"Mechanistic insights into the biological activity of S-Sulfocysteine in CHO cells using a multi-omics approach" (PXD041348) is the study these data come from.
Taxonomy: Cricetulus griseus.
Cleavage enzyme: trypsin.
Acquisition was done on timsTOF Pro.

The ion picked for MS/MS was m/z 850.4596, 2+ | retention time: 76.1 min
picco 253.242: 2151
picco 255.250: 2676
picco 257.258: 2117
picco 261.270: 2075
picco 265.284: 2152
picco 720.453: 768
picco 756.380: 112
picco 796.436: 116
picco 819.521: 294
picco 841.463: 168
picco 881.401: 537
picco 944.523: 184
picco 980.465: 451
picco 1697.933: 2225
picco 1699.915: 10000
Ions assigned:
mz,ion
1699.915,prec
720.453,y4
881.401,b5
980.465,b6
819.521,y5
841.463,prec-H2O++
Proposed sequence: (+304.21)-SDVC(+57.02)DVPTAK(+304.21) - about even
Measured neutral mass: 1698.905 Da